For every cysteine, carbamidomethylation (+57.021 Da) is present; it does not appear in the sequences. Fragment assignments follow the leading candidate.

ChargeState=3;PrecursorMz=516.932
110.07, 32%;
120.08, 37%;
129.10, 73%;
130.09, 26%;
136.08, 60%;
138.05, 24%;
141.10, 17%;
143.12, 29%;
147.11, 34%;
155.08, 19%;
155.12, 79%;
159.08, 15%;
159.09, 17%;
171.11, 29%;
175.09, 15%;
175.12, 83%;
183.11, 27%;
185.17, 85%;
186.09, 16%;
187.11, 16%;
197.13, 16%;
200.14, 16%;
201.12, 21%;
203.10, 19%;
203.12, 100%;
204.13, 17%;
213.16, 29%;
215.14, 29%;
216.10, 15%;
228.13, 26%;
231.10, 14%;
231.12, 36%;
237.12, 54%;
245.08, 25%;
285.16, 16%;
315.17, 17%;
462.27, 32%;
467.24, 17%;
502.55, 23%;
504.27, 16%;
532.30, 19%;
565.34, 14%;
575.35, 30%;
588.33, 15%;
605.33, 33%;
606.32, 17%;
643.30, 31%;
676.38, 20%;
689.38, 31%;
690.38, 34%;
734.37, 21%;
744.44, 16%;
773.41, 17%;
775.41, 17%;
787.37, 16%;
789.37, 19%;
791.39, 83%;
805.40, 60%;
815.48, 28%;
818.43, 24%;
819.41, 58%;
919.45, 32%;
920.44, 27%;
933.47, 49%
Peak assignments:
147.11	y1 +K
933.47	y8
467.24	y8²⁺
231.12	b2 +VM
129.10	y1-H2O
130.09	y1-NH3
643.30	b12-H2O²⁺
203.12	a2
Likeliest peptide: VMVANTPMDTDKVK, probability 60%; or something else, probability 40%

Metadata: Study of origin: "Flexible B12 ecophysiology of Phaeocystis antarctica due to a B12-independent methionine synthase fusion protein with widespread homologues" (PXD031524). Species of origin: Phaeocystis antarctica. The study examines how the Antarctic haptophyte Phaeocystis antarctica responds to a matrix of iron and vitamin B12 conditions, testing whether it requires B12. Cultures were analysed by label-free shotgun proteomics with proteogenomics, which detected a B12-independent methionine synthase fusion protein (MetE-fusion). Proteins were cut into peptides with trypsin. The experiment used Q Exactive as its mass spectrometer.